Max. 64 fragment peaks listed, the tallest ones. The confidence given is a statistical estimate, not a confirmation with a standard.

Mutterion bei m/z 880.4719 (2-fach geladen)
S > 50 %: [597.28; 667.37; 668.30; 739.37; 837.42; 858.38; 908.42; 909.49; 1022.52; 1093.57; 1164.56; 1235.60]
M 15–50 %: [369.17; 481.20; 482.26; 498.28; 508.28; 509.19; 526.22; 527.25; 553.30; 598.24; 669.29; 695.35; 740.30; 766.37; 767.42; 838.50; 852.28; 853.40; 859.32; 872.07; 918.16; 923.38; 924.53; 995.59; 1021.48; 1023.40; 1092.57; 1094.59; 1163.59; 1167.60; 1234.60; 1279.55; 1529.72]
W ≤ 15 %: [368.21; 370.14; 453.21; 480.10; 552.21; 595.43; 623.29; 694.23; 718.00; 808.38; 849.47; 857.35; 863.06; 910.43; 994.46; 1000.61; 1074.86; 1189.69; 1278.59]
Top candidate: C[+125.0477]PSIAAAIAAVNALHGR (very strong, 99%)
Modified residues: N-ethylmaleimide on C1
Elemental formula: C76H126N24O22S
Precursor error: +5.3 ppm
Bonds covered: 12 of 16
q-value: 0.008
Protein match: RNA-binding protein 39 (Rbm39, Q8VH51)
Ions assigned: 369.17 -> y(3), 482.26 -> y(4), 498.28 -> a(4), 526.22 -> b(4), 527.25 -> b(4) 13C, 553.30 -> y(5), 597.28 -> b(5), 667.37 -> y(6), 668.30 -> b(6), 669.29 -> b(6) 13C, 718.00 -> y(15) 2+, 739.37 -> b(7), 740.30 -> b(7) 13C, 766.37 -> y(7), 837.42 -> y(8), 852.28 -> b(8), 908.42 -> y(9), 923.38 -> b(9), 994.46 -> b(10), 1021.48 -> y(10), 1092.57 -> y(11), 1093.57 -> b(11), 1094.59 -> b(11) 13C, 1163.59 -> y(12), 1234.60 -> y(13), 1278.59 -> b(13)

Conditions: The sample was obtained from Mus musculus. Proteolytic enzyme: trypsin. Fragmentation by CID; spectra measured on LTQ Orbitrap Velos. Fragment tolerance: 0.5 m/z.